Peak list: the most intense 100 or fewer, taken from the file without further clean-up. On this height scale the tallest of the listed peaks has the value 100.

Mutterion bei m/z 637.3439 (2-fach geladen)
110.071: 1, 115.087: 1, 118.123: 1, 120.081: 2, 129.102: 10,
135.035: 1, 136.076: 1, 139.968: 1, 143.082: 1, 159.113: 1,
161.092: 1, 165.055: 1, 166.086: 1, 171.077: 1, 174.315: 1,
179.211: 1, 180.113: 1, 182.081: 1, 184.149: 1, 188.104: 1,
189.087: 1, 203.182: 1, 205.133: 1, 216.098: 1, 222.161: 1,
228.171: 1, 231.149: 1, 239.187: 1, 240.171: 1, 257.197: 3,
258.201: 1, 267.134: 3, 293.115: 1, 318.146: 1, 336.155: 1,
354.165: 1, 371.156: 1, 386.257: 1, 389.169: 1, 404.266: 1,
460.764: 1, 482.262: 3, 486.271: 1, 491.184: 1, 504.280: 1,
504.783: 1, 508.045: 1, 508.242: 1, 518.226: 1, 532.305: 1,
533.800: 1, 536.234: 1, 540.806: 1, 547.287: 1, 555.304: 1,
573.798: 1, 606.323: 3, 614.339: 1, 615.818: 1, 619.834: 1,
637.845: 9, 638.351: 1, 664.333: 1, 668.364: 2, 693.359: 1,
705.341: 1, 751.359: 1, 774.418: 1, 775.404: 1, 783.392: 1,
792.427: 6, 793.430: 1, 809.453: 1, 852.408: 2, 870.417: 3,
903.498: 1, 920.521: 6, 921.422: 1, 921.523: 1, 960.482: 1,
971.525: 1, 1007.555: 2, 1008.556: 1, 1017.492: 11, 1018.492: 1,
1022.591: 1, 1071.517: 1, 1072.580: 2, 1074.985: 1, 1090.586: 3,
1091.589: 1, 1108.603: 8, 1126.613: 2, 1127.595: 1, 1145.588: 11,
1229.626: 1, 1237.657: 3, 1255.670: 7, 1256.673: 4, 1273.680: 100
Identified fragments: 166.086 y1, 267.134 y2, 354.165 y3, 482.262 y4, 668.364 y6, 783.392 y7, 870.417 y8, 1017.492 y9, 1145.588 y10, 257.197 b2, 404.266 b3, 606.323 b5, 693.359 b6, 792.427 b7, 920.521 b8, 460.764 b8++, 1007.555 b9, 504.280 b9++, 1108.603 b10, 336.155 y3-H2O, 852.408 y8-H2O, 239.187 b2-H2O, 240.171 b2-NH3, 386.257 b3-H2O, 774.418 b7-H2O, 775.404 b7-NH3, 903.498 b8-NH3, 1090.586 b10-H2O, 1273.680 p, 389.169 SDSV internal, 120.081 F immonium, 258.201 b2 M+1, 793.430 b7 M+1, 921.523 b8 M+1, 1008.556 b9 M+1, 1018.492 y9 M+1, 1091.589 b10-H2O M+1
ID: KKFSDSVKSTF (0.99)
Mods: none | Elemental formula: C58H92N14O18 | Mass error: +1.4 ppm | Intensity explained: 73% | Backbone bonds with an ion: 10 of 10 | Source protein: Cell cycle progression protein 1 (CCPG1, Q9ULG6) | Protein positions: 523-533 | Species: Homo sapiens | Measured neutral mass: 1272.673 Da

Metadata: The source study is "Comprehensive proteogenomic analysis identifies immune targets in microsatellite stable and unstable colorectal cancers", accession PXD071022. Organism: Homo sapiens. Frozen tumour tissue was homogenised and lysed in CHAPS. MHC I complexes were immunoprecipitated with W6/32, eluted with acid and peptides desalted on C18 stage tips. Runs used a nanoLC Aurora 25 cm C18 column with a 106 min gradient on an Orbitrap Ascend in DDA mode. Sample conditions: material: primary tumor tissue (colon); clinical group: colorectal adenocarcinoma; extract: HLA class I peptides (W6/32 immunoprecipitation). The analysis was done without digesting the sample with a protease. Which instrument? Orbitrap Ascend.